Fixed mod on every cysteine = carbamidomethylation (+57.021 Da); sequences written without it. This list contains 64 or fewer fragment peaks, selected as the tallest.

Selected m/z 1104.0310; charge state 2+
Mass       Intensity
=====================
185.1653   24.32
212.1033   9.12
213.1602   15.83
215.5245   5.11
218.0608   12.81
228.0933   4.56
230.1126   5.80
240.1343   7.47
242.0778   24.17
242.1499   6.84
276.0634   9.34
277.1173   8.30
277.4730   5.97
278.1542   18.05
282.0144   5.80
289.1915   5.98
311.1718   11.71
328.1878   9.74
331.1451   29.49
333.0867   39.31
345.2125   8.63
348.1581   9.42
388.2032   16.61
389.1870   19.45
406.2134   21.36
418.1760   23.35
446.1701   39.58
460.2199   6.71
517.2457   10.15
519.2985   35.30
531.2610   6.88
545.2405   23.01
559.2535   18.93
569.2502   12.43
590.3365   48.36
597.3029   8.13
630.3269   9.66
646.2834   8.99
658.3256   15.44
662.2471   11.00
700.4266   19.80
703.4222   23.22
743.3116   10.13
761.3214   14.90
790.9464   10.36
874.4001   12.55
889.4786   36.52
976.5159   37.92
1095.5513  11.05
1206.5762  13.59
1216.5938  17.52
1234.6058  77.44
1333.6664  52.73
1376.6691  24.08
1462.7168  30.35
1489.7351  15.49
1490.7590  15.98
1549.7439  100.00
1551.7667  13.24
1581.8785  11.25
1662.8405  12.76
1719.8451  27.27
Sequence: LVDCGLSEVEESGEIALQMK
Certainty: almost certain
Next best: none found
Elemental formula: C92H155N23O35S2 | Calculated monoisotopic mass: 2206.0497 Da | Matched intensity: 71% | Bond coverage: 15 of 19 | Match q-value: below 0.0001 | Source protein: Branched-chain-amino-acid aminotransferase (FUG_LOCUS187972, A0A2H3FCL3) | Position in protein: 370-389
Ion assignments: 1549.7439: y14; 1234.6058: y11; 1333.6664: y12; 590.3365: y5; 446.1701: DCGL internal; 333.0867: DCG internal; 976.5159: y9; 889.4786: y8; 519.2985: y4; 1462.7168: y13; 331.1451: CGL internal; 1719.8451: y16; 185.1653: a2; 418.1760: CGLS internal; 703.4222: y6; 545.2405: b5; 406.2134: y3; 389.1870: y3-NH3; 278.1542: y2; 1216.5938: y11-H2O; 388.2032: y3-H2O; 213.1602: b2; 658.3256: b6; 218.0608: CG internal; 1662.8405: y15; 874.4001: b8; 517.2457: a5; 328.1878: b3; 630.3269: a6; 276.0634: DC internal; 242.1499: LQ internal

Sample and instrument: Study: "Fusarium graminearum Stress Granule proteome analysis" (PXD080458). The origin of the sample is Fusarium graminearum. The proteins had been digested by trypsin. What were the spectra measured on? Q Exactive.